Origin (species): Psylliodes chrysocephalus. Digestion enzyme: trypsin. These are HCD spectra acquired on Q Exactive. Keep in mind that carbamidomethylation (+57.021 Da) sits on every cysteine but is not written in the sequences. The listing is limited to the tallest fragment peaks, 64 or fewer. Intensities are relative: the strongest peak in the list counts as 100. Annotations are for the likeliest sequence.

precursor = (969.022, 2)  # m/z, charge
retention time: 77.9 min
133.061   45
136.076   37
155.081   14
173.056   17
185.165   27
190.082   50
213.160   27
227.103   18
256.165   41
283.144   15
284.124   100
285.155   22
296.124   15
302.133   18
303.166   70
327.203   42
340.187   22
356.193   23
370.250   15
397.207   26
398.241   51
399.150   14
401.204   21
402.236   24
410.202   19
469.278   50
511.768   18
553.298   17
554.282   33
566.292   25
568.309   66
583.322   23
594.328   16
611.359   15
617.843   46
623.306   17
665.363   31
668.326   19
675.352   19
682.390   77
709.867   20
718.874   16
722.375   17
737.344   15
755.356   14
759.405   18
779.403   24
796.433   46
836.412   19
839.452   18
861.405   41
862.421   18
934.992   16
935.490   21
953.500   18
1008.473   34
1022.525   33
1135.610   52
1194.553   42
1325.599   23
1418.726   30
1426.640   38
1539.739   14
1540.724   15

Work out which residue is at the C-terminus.
It is asparagine (N).

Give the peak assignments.
- y1 +N, 133.061
- y2 +G, 190.082
- y3 +I, 303.166
- y4 +V, 402.236
- b3 +AAL, 256.165
- b4 +A, 327.203
- b5 +A, 398.241
- b6 +A, 469.278
- b7 +N, 583.322
- b8 +V, 682.390
- b9 +N, 796.433
- b11 +PE, 1022.525
- b12 +I, 1135.610
- y2-NH3, 173.056
- y3-H2O, 285.155
- b7-NH3, 566.292
- b8-NH3, 665.363
- b9-NH3, 779.403
- b15-H2O, 1418.726
- internal VDS-H2O, 284.124
- internal VDS, 302.133
- internal PEI, 340.187
- internal AANV, 356.193
- internal VDSV, 401.204
- internal PEIVD, 554.282

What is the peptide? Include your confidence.
AALAAANVNPEIVDSVVIGN
Assignment confidence: firm, 99%

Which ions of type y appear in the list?
y1, y2, y3 and y4.